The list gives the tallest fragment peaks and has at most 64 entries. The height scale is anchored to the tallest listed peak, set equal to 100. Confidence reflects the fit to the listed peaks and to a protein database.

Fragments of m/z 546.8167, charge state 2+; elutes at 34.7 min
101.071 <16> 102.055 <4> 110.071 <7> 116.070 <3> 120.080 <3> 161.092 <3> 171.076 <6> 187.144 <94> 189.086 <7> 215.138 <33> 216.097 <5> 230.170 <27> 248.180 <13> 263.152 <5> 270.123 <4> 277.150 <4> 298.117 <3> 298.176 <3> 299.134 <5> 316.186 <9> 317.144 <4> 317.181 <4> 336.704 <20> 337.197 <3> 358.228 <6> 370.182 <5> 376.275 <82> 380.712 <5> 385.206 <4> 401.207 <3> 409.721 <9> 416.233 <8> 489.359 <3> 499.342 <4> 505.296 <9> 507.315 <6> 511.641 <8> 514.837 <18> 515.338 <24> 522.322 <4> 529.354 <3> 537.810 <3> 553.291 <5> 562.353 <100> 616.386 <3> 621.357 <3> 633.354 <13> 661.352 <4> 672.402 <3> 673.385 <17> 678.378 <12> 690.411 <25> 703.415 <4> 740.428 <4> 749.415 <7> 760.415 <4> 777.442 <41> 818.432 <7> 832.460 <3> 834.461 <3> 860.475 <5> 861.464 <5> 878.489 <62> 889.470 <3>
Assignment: TITSQWK(tmt), probability 0.99
Mods: a TMT 6/10/11-plex tag on K7
Elemental formula: C47[13C]4H82N11[15N]O14
Theoretical neutral mass: 1091.6178 Da
Precursor mass error: +1.0 ppm
Share of listed intensity explained: 69%
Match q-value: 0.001
Interpreted peaks: 101.07 (immonium Q) | 161.09 (int. TS-CO) | 171.08 (int. TS-H2O) | 187.14 (a2) | 189.09 (int. TS) | 215.14 (b2) | 216.10 (int. SQ) | 230.17 (intact tag) | 298.18 (b3-H2O) | 299.13 (int. TSQ-H2O) | 316.19 (b3) | 317.14 (int. TSQ) | 376.28 (y1) | 380.71 (y4-NH3(2+)) | 385.21 (b4-H2O) | 537.81 (precursor-H2O(2+)) | 562.35 (y2) | 672.40 (y3-H2O) | 673.39 (y3-NH3) | 690.41 (y3) | 760.42 (y4-NH3) | 777.44 (y4) | 860.48 (y5-H2O) | 861.46 (y5-NH3) | 878.49 (y5)

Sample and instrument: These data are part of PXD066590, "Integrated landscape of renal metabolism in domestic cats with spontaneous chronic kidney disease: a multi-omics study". Sample from Felis catus. Recorded for this sample: material: kidney cortex. For digestion, trypsin was used. MS used: Orbitrap Fusion Lumos.